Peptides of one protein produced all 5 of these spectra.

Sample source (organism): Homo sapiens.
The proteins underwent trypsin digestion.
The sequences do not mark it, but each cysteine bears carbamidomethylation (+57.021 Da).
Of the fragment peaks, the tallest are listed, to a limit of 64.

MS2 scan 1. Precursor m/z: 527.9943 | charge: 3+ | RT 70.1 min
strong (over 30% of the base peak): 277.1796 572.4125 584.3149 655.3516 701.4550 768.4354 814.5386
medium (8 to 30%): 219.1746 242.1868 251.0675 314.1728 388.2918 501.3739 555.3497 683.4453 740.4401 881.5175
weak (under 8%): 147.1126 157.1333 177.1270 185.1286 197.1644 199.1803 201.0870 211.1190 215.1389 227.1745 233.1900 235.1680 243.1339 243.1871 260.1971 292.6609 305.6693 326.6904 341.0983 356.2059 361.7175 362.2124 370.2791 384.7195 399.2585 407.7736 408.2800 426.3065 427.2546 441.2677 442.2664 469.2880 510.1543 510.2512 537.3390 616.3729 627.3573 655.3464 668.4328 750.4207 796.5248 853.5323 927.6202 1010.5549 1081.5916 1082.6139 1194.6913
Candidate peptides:
1. ARQLDALLEALKLK (0.99)
Assigned peaks: 147.11: y1+ | 157.13: internal AL-CO | 185.13: internal AL | 199.18: internal LL-CO | 201.09: internal EA | 211.12: b2-NH3+ | 215.14: internal LE-CO | 227.17: internal LL | 242.19: y2-H2O+ | 243.13: internal LE | 260.20: y2+ | 292.66: b5++ | 314.17: internal LEA | 356.21: b3+ | 370.28: y3-H2O+ | 384.72: b7++ | 388.29: y3+ | 399.26: y7-NH3++ | 407.77: y7++ | 426.31: internal ALKL | 427.25: internal ALLE | 441.27: b8++ | 442.27: internal EALK | 469.29: b4+ | 501.37: y4+ | 572.41: y5+ | 584.31: b5+ | 627.36: a6+ | 655.35: b6+ | 683.45: y6-H2O+ | 701.46: y6+ | 740.44: a7+ | 750.42: b7-H2O+ | 768.44: b7+ | 796.52: y7-H2O+ | 814.54: y7+ | 881.52: b8+ | 927.62: y8+ | 1010.55: b9+ | 1081.59: b10+ | 1194.69: b11+

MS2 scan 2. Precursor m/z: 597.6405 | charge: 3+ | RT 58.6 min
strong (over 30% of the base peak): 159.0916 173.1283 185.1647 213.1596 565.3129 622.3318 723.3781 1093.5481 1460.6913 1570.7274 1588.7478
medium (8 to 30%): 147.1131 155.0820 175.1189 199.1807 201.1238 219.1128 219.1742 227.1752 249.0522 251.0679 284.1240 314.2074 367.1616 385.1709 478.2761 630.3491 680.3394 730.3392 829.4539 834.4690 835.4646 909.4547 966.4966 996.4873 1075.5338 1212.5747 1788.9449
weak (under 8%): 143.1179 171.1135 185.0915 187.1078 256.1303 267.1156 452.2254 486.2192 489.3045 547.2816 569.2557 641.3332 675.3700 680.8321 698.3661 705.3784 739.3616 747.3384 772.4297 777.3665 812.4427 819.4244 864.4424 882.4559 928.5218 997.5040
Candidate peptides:
1. LVTPGETPSWTGSGFVR (0.99)
Assigned peaks: 155.08: internal PG | 159.09: imm W | 173.13: internal VT-CO | 175.12: y1+ | 185.09: internal PS | 185.16: a2+ | 201.12: internal VT | 213.16: b2+ | 256.13: internal TPG | 284.12: internal PGE | 314.21: b3+ | 385.17: internal TPGE | 478.28: y4+ | 547.28: y10++ | 565.31: y5+ | 569.26: internal PGETPS | 622.33: y6+ | 698.37: b7+ | 723.38: y7+ | 739.36: y14++ | 864.44: b9-H2O+ | 882.46: b9+ | 909.45: y8+ | 996.49: y9+ | 1075.53: y10-H2O+ | 1093.55: y10+ | 1460.69: y14-NH3+

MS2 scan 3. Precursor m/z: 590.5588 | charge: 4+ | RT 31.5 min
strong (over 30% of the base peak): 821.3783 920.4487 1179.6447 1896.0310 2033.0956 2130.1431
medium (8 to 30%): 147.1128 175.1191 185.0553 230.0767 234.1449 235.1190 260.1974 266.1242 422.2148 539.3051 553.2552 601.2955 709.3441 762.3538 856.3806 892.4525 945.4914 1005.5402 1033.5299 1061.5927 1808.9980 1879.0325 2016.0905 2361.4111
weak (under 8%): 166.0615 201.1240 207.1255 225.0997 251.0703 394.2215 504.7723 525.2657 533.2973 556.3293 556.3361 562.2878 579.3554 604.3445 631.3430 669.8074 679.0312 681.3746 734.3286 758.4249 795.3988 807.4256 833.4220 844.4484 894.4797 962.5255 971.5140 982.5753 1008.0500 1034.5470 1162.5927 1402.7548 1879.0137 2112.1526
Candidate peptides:
1. DNPHSHRIQNVVTSFAPQRR (0.99)
Assigned peaks: 175.12: y1+ | 230.08: b2+ | 539.31: y4-NH3+ | 556.33: y4+ | 758.42: y13++ | 844.45: y7-NH3+ | 945.49: y8-NH3+ | 962.53: y8+ | 1008.05: y17-H2O++ | 1061.59: y9+ | 1402.75: y12+ | 1809.00: y15+ | 1879.01: y16-NH3+ | 1896.03: y16+ | 2033.10: y17+ | 2112.15: y18-H2O+ | 2130.14: y18+
Probably co-isolated: RLSEDYGVLK (2+), giving 147.11: y1+ | 260.20: y2+ | 601.30: b5+ | 821.38: b7+ | 920.45: b8+ | 1033.53: b9+

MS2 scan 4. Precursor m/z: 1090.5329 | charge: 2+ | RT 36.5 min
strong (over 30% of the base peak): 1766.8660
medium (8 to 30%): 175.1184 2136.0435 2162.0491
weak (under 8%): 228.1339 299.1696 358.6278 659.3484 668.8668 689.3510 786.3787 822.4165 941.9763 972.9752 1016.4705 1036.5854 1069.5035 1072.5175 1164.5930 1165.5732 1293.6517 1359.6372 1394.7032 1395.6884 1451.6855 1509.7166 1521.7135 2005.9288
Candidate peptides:
1. GAVADTRDTEQTLYQVQER (0.99)
Assigned peaks: 175.12: y1+ | 228.13: b3+ | 299.17: b4+ | 659.35: y5+ | 786.38: b8+ | 822.42: y6+ | 1016.47: b10+ | 1164.59: y9+ | 1293.65: y10+ | 1394.70: y11+ | 1509.72: y12+ | 1521.71: b14+ | 1766.87: y14+ | 2005.93: b18+

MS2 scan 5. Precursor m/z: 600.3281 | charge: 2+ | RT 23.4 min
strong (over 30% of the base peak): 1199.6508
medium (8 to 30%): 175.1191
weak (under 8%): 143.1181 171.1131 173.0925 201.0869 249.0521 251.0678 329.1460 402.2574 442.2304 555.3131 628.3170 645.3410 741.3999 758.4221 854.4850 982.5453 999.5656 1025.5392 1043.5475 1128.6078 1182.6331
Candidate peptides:
1. AEQLLQDARR (0.99)
Assigned peaks: 173.09: a2+ | 175.12: y1+ | 201.09: b2+ | 329.15: b3+ | 402.26: y3+ | 442.23: b4+ | 555.31: b5+ | 628.32: y5-NH3+ | 645.34: y5+ | 741.40: y6-NH3+ | 758.42: y6+ | 854.49: y7-NH3+ | 982.55: y8-NH3+ | 999.57: y8+ | 1025.54: b9+ | 1128.61: y9+ | 1199.65: precursor+

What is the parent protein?
Laminin subunit beta-2 (LAMB2, P55268).